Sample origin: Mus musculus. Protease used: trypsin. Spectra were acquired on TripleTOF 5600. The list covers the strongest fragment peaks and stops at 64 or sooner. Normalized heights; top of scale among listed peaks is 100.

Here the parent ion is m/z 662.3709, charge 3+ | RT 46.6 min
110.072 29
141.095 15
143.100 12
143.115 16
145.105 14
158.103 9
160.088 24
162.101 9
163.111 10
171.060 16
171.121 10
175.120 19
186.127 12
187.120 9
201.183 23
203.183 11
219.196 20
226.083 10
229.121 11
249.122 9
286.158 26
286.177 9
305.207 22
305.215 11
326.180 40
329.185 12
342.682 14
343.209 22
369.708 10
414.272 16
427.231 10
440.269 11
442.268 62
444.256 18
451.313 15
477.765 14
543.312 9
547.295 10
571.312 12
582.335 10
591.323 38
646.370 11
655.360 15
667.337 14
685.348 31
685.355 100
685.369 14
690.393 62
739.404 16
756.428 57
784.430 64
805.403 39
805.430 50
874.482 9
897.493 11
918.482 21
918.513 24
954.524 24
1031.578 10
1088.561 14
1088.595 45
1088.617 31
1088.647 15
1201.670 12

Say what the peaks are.
y1 +R 175.120; y3 +PA 343.209; y4 +T 444.256; y5 +F 591.323; y6 +V 690.393; y7 +D 805.430; y8 +L 918.513; y9 +L 1031.578; y10 +G 1088.617; y11 +I 1201.670; b1 +[iTRAQ8plex]-H 442.268; b2 +E 571.312; b2^2 286.158; b3 +N 685.355; b4 +V 784.430; b5 +I 897.493; b6 +G 954.524; b6^2 477.765; y3-NH3 326.180; y4-NH3 427.231; b3-H2O 667.337; b8-NH3^2 582.335; a1 414.272; a2 543.312; a4 756.428; internal FT 249.122; imm. H 110.072

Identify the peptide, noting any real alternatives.
  [iTRAQ8plex]-HENVIGLLDVFTPAR | very strong, 99%

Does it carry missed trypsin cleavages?
No.